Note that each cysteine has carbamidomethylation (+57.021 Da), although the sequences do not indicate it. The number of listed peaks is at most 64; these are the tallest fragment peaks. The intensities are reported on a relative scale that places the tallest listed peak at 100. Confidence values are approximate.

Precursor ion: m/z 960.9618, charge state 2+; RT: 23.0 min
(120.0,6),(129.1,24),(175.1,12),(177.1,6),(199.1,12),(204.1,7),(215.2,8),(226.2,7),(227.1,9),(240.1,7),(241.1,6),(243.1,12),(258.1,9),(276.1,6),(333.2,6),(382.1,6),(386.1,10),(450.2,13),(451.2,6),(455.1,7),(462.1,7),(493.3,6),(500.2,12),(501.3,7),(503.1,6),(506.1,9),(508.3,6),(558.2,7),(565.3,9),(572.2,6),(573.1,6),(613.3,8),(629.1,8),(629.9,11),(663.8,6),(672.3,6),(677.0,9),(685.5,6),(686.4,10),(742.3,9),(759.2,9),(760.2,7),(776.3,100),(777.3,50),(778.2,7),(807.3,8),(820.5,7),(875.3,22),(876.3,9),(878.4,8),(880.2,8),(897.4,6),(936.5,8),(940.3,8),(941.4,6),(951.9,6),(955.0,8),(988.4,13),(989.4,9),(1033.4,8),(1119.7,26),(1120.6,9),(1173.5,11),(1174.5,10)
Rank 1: GFQEQSAGQLVPNDFQR
Posterior probability: 99%
Chemical formula: C83H125N25O28 | Calculated monoisotopic mass: 1919.9126 Da | Precursor mass error: -1.8 ppm | Share of listed intensity explained: 45% | Protein match: General transcription factor IIH subunit 1 (Tfb1, Q960E8) | Position in protein: 478-494 | Measured neutral mass: 1919.909 Da
Assignments: 120.0 = imm. F, 175.1 = y1, 177.1 = a2, 333.2 = b3, 450.2 = y3, 462.1 = b4, 565.3 = y4, 572.2 = b5-H2O, 677.0 = b6, 759.2 = y6-NH3, 776.3 = y6, 777.3 = y6 iso1, 875.3 = y7, 876.3 = y7 iso1, 951.9 = precursor-H2O++, 988.4 = y8, 989.4 = y8 iso1, 1173.5 = y10, 1174.5 = y10 iso1

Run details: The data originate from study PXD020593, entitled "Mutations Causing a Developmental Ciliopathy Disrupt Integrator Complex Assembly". Species listed for the study: Drosophila melanogaster and Homo sapiens. Conditions of this sample: strain: S2. Enzyme used for proteolysis: trypsin. Acquisition instrument: Orbitrap Fusion. Low-resolution MS/MS; allow 0.5 m/z on fragment masses.